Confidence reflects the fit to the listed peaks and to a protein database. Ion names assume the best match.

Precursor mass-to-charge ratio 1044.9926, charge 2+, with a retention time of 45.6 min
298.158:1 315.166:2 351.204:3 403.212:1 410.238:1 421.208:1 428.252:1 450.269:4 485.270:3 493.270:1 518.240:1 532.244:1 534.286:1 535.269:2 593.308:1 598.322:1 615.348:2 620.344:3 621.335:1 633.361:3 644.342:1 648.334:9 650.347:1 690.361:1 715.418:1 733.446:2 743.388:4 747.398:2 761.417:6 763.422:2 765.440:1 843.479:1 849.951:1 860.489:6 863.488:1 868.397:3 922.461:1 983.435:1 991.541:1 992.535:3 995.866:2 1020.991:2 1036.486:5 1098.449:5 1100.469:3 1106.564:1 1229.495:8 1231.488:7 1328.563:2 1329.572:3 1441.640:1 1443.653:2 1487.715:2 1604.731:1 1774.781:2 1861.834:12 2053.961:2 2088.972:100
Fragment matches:
| m/z | ion |
|---|---|
| 315.17 | b3 |
| 351.20 | y3 |
| 410.24 | b4-H2O |
| 421.21 | int(SLGY) |
| 428.25 | b4 |
| 450.27 | y4 |
| 485.27 | b5 |
| 620.34 | a6 |
| 621.34 | y6 |
| 648.33 | b6 |
| 690.36 | y7-H2O |
| 761.42 | b7 |
| 860.49 | b8 |
| 868.40 | y8 |
| 983.44 | y9 |
| 991.54 | b9 |
| 1036.49 | prec-NH3^2 |
| 1098.45 | y10 |
| 1106.56 | b10 |
| 1229.50 | y11 |
| 1328.56 | y12 |
| 1329.57 | y12 iso1 |
| 1441.64 | y13 |
| 1604.73 | y14 |
| 1774.78 | y16 |
| 1861.83 | y17 |
| 2088.97 | prec |
Proposed peptide: VQSLGYIVMDDC(cam)SGNVFGK, 99%
Theoretical neutral mass: 2087.9656 Da
Explained intensity: 76%
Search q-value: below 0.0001
Residues whose order the peaks leave open: V1-Q2, C12-S13, G14-N15, F17-K19

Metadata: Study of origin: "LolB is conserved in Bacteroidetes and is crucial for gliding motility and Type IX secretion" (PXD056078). The specimen is from Flavobacterium johnsoniae. The proteins were cleaved with trypsin. Source instrument: timsTOF Pro.